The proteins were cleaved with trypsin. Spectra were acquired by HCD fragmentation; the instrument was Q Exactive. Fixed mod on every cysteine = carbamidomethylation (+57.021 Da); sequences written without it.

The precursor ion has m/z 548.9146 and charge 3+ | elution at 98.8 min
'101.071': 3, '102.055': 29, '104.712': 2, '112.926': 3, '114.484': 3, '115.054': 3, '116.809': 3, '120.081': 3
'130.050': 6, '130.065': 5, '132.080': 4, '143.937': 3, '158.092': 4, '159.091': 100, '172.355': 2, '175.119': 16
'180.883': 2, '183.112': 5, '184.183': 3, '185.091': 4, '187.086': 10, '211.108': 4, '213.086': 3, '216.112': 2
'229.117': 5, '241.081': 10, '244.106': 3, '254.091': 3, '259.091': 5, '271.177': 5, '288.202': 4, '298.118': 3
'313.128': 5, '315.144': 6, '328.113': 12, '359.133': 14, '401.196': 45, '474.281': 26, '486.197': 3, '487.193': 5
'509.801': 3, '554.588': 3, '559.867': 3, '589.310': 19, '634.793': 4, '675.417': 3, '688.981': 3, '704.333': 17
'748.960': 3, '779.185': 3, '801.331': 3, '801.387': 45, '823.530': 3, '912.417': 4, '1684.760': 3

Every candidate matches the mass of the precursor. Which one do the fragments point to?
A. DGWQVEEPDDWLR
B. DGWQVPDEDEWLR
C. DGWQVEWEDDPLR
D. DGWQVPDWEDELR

Answer: A (DGWQVEEPDDWLR).

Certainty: 0.99
Assigned peaks:
- 159.091: W immonium
- 801.387: y6
- 401.196: y6^2+
- 102.055: E immonium
- 474.281: y3
- 589.310: y4
- 704.333: y5
- 175.119: y1
- 359.133: b3
- 328.113: internal PDD
- 241.081: internal EE-H2O
- 315.144: internal WQ
- 487.193: b4
- 259.091: internal EE
- 271.177: y2-NH3
- 229.117: internal VE
- 158.092: y1-NH3
- 288.202: y2
- 912.417: y7-H2O
- 211.108: internal VE-H2O
- 185.091: internal PD-CO
- 634.793: y10-H2O^2+
- 213.086: internal PD
- 101.071: Q immonium
- 244.106: internal GW
- 216.112: internal GW-CO